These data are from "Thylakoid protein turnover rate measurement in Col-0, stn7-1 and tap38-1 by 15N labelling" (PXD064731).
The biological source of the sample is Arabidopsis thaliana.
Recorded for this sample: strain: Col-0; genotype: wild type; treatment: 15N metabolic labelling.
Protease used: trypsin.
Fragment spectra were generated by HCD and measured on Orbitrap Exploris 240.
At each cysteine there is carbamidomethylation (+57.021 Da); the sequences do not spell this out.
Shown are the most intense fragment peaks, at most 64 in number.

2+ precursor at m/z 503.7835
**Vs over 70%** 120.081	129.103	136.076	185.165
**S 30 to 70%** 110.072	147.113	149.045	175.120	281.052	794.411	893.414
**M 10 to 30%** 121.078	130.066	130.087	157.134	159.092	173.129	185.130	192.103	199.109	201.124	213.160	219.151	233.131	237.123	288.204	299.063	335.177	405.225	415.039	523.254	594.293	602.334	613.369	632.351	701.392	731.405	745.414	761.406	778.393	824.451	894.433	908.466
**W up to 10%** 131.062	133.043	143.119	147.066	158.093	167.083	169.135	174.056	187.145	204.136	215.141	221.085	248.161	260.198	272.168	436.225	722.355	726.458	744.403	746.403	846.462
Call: IVSIASTMGK [99%]
Molecular formula: C43H79N11O14S
Monoisotopic mass: 1005.5529 Da
Precursor error: -0.4 ppm
Share of listed intensity explained: 29%
Cleavages seen: 7 of 9
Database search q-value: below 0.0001
Peak identities: 147.113 (y1), 204.136 (y2), 335.177 (y3), 436.225 (y4), 523.254 (y5), 594.293 (y6), 794.411 (y8), 213.160 (b2), 129.103 (y1-H2O), 130.087 (y1-NH3), 185.165 (a2)